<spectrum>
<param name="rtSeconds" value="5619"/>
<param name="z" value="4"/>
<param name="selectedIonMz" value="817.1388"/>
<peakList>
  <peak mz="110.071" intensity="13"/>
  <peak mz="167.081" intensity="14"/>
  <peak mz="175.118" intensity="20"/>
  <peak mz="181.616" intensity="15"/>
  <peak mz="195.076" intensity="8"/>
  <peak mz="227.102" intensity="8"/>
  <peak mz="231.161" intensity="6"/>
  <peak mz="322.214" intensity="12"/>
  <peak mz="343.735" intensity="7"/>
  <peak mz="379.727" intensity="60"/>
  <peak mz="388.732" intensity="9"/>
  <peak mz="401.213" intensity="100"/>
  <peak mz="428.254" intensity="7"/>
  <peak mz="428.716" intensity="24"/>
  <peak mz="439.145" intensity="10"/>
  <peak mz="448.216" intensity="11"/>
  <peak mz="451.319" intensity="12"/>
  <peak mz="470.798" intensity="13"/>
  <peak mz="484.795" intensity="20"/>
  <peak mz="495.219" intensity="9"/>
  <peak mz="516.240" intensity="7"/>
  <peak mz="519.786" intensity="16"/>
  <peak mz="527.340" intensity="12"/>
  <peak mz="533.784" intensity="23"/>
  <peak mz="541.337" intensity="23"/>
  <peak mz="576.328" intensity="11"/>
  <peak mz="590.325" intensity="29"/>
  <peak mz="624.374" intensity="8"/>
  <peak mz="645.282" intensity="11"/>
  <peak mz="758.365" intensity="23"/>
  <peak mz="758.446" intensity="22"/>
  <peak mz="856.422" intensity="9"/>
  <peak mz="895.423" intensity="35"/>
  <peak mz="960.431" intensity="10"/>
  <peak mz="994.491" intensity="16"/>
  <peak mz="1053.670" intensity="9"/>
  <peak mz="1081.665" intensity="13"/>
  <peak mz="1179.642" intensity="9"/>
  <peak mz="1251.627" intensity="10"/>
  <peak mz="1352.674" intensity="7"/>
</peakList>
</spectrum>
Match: (+304.21)-RLS(+79.97)DPLLPS(+79.97)PEDETGSLVHLEDPER [highly likely]
Modifications: a TMTpro tag on the N-terminus, phosphorylation on S3 and phosphorylation on S9
Precursor mass error: -0.5 ppm
Explained intensity: 78%
Neutral mass: 3264.526 Da
What each peak is:
110.071: Imm-H
175.118: y1
227.102: int. PE
231.161: b1 2+
322.214: b3-H3PO4 2+
379.727: b4-H3PO4 2+
401.213: y3
428.254: b5-H3PO4 2+
428.716: b4 2+
448.216: y7 2+
484.795: b6-H3PO4 2+
495.219: int. HLED
516.240: y4
533.784: b6 2+
541.337: b7-H3PO4 2+
590.325: b7 2+
645.282: y5
758.365: y6
758.446: b4-H3PO4
856.422: b4
895.423: y7
994.491: y8
1081.665: b7-H3PO4
1179.642: b7
1251.627: y11
1352.674: y12

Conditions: Sample organism: Homo sapiens. Sample details: strain: RPE1; material: cells; tmt mix: wild type and Cdh1 mutant, barasertib and untreated. Protease used: trypsin. Instrument and fragmentation method: Orbitrap Eclipse, HCD.